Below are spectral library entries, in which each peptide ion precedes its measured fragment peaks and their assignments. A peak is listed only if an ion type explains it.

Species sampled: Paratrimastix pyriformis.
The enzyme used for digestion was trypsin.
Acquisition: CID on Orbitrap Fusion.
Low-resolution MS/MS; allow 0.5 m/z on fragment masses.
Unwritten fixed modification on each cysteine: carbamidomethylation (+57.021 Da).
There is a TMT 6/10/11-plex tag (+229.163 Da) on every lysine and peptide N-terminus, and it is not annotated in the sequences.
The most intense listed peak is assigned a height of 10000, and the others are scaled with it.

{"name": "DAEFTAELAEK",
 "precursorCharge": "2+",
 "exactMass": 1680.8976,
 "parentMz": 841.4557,
 "mz_array": [345.29, 359.46, 376.26, 505.27, 545.18, 576.34, 689.52, 692.30, 793.56, 818.40, 832.62, 889.57, 990.65, 993.66, 1106.70, 1137.70, 1177.66, 1266.74, 1306.79, 1337.87],
 "intensity_array": [875, 546, 10000, 486, 1302, 1009, 993, 673, 922, 625, 1007, 870, 1089, 1174, 668, 1644, 669, 544, 914, 1033],
 "annotation": ["b1", "y1-NH3", "y1", "y2", "b3", "y3", "y4", "b4", "b5", "y5", "prec-H2O++", "y6", "y7", "b7", "b8", "y8", "b9", "y9", "b10", "y10"]}
Confidence in the match: high

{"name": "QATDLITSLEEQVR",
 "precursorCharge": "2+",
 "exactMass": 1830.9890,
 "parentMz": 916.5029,
 "mz_array": [358.27, 384.26, 402.34, 429.38, 531.33, 645.29, 755.49, 758.41, 860.30, 871.48, 907.64, 961.47, 972.56, 1041.57, 1074.69, 1154.72, 1187.76, 1301.79, 1302.80, 1403.88, 1430.82, 1431.88, 1474.90],
 "intensity_array": [1083, 1555, 1482, 1138, 1770, 10000, 1422, 2932, 1343, 2932, 6113, 3296, 1768, 1169, 1927, 1743, 9341, 1571, 2103, 1724, 2023, 2029, 3528],
 "annotation": ["b1", "y3-H2O", "y3", "b2", "y4", "b4", "y6-H2O", "b5", "y7", "b6", "prec-H2O++", "y8", "b7", "b8-H2O", "y9", "b9-H2O", "y10", "b10", "y11", "y12", "b11", "b11 isotope", "y13"]}
Confidence in the match: high